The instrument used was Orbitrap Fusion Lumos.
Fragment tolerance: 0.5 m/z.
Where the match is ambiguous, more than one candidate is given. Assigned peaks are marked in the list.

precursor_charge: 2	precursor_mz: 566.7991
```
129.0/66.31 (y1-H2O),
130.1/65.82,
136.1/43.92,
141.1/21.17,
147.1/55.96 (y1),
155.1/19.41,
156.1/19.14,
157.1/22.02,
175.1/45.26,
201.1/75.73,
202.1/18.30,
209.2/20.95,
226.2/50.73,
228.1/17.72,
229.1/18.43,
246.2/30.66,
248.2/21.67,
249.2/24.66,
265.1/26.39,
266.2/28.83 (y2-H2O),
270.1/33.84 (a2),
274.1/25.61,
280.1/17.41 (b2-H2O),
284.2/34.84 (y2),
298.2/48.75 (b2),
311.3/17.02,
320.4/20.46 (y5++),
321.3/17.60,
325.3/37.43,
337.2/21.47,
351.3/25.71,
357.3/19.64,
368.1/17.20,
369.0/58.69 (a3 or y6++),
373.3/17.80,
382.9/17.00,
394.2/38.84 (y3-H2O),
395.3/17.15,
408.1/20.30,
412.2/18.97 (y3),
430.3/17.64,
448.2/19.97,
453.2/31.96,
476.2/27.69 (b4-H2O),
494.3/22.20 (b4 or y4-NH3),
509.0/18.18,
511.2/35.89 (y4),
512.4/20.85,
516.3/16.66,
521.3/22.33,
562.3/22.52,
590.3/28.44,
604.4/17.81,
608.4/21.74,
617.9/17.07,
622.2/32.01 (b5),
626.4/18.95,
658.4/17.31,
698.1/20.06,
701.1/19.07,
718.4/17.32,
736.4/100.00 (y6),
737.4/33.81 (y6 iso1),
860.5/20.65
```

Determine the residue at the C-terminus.
Residue: lysine (K).

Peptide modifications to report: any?
Yes. Modification(s): cyclisation to pyroglutamate on the N-terminus.

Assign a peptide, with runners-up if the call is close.
[Gln->pyro-Glu]-QWVPQVQHK (confidence 99%)

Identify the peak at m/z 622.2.
That's b5 at m/z 622.2, in other words the first 5 residues (QWVPQ), charge 1+.

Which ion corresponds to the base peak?
The peak at m/z 736.4 belongs to y6, i.e. the last 6 residues (PQVQHK), charge 1+.

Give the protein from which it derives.
CAP-Gly domain-containing linker protein 3 (Clip3, B9EHT4), residues 87 to 95.

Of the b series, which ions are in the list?
b2 and b5.